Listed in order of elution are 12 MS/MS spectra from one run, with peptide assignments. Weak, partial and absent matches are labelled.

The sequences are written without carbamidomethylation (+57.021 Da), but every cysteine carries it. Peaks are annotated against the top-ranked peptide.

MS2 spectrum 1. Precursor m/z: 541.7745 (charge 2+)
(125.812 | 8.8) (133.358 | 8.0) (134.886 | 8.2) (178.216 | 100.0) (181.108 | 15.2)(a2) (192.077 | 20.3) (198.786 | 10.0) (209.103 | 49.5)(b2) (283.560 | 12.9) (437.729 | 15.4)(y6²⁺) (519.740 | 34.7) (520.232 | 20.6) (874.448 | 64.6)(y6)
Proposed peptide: AHPK[GG]VCEK [0.45] / AHPKVCEK[GG] [0.15]
Positional isomers that this scan does not fully resolve.

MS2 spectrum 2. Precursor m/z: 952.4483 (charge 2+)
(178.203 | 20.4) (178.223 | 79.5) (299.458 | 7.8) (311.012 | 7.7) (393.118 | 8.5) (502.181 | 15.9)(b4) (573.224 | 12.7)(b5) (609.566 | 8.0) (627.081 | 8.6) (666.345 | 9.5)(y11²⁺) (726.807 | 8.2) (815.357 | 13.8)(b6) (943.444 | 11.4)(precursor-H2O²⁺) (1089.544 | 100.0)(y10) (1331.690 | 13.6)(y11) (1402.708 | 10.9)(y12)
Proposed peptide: [Acetyl]-SDQEAK[GG]PSTEDLGDKK [0.60]

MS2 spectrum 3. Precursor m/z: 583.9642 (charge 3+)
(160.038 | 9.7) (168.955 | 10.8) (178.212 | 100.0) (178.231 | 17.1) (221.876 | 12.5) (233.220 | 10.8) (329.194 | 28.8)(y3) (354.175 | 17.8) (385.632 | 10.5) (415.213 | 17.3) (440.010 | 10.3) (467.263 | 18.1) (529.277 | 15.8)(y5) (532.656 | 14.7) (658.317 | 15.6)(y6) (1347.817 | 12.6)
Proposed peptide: K[GG]APPLVENEEAEPGR [0.60]

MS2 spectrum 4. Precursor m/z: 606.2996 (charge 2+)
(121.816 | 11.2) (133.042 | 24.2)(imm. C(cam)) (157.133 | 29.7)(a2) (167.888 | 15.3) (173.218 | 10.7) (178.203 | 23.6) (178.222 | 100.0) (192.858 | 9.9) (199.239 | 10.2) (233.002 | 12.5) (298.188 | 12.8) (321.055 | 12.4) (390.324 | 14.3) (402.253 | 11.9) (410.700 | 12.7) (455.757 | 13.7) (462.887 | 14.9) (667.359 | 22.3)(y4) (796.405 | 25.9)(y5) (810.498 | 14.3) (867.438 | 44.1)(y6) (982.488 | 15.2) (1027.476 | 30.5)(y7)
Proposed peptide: ALCAEFK[GG]MK [0.70] / ALCAEFKMK[GG] [0.30]
Positional isomers that this scan does not fully resolve.
Protein's organism: Homo sapiens

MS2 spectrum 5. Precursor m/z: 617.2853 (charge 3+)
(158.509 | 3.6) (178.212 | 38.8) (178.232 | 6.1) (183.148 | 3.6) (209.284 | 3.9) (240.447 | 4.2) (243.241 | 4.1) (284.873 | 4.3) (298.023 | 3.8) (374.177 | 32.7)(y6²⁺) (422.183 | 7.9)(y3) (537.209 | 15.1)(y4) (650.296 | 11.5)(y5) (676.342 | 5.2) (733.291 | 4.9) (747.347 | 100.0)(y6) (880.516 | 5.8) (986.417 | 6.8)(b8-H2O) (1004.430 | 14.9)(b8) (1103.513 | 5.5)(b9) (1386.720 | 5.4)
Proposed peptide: IAK[GG]DMEDSVPLDCSR [0.90]
Matched intensity: 67%
Bonds covered: 5 of 14
Protein's organism: Homo sapiens
Residues the ladder does not order: I1-S8, C13-R15

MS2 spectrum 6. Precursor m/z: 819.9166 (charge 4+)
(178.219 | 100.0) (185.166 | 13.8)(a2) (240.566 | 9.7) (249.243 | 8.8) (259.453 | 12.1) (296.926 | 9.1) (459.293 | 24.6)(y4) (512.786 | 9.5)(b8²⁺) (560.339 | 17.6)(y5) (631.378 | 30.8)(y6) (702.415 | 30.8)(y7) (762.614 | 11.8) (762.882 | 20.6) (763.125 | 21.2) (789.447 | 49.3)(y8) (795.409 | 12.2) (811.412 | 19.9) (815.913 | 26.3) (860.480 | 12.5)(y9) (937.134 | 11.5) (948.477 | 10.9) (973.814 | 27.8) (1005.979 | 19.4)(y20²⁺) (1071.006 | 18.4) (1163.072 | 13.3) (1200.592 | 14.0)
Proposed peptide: VLQQK[GG]LEAIEDDSVKETDSSSASAATPSKK [0.85]
Matched intensity: 37%
Bonds covered: 8 of 29
Protein's organism: Homo sapiens
Residues the ladder does not order: V1-A8, I9-E10, D11-S21, P27-K30

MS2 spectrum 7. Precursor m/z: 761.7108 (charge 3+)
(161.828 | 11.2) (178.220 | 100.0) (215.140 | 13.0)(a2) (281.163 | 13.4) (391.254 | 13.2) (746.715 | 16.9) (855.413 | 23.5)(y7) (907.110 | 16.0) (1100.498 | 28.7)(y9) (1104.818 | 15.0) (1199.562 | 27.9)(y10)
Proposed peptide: ELVDK[GG]ATNVVMNYSEIESK [0.60]

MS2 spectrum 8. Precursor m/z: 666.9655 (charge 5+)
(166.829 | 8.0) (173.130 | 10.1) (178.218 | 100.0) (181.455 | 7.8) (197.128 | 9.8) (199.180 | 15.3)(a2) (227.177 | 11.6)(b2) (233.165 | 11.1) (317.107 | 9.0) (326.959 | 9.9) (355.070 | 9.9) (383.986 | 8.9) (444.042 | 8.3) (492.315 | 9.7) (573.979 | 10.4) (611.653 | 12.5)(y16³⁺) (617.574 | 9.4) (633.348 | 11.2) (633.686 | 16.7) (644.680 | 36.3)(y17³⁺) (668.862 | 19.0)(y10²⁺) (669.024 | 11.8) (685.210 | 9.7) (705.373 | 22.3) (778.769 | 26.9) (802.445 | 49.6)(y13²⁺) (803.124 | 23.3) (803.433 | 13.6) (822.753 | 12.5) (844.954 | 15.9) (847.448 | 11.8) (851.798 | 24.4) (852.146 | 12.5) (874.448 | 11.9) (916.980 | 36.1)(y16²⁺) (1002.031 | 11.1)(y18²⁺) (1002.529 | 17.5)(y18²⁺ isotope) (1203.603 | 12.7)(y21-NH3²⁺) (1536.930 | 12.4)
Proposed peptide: LISLLTAPVYEQAVDGGPGLHK[GG]QVFHSLAR [0.60]

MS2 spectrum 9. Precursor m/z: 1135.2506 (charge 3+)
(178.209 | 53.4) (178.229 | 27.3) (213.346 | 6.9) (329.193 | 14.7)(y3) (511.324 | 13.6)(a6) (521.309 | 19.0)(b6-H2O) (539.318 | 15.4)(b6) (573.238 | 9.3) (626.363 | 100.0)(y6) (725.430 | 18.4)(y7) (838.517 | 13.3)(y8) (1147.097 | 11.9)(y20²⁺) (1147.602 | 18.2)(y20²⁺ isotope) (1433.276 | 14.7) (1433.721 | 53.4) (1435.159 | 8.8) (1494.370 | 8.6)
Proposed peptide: VGAPTIPDSCLPLGMSQEDNQLK[GG]LVPVTPGR [0.60]

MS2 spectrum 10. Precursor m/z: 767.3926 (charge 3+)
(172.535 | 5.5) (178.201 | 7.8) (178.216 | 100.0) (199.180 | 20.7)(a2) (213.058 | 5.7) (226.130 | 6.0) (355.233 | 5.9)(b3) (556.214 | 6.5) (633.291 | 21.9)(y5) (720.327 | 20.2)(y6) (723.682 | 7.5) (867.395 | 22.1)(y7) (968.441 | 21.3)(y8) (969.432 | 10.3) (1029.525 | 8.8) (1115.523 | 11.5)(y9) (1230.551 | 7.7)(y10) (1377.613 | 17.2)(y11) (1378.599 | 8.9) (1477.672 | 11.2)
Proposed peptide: ILQNIK[GG]VFDFTFSPEEMK [0.90]
Matched intensity: 45%
Bonds covered: 8 of 17
Protein's organism: Homo sapiens
Residues the ladder does not order: I1-Q3, N4-V7, P14-K18

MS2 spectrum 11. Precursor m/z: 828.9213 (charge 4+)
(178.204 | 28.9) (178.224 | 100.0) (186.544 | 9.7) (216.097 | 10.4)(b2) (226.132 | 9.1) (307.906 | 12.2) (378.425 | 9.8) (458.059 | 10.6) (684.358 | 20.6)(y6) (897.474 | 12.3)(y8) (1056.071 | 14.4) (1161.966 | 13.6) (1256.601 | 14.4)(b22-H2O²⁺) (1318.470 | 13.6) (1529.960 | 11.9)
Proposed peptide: SQGCSEQVLTVLK[GG]TVSLLDENNVSSYLSK [0.60]

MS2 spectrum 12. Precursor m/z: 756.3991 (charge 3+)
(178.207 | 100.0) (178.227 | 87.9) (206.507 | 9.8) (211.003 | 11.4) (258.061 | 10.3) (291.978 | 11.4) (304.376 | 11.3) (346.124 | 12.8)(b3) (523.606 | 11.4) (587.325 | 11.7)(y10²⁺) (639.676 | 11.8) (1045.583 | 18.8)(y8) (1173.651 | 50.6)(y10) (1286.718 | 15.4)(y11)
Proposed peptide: ESEIIDFFLGASLK[GG]DEVLK [0.50] / ESEIIDFFLGASLKDEVLK[GG] [0.10]
Positional isomers that this scan does not fully resolve.

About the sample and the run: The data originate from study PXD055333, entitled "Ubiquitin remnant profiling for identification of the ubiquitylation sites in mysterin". Organism of origin: Homo sapiens. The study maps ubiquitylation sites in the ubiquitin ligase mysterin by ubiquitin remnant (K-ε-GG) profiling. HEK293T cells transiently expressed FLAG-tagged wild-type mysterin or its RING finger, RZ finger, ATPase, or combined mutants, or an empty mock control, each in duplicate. Recorded for this sample: strain: HEK293T; material: cells; genotype: mysterin wild type overexpression; extract: K-ε-GG ubiquitin remnant peptide enrichment. Protease for the digest: trypsin. The instrument in this experiment was Orbitrap Fusion Lumos; ions were fragmented by HCD.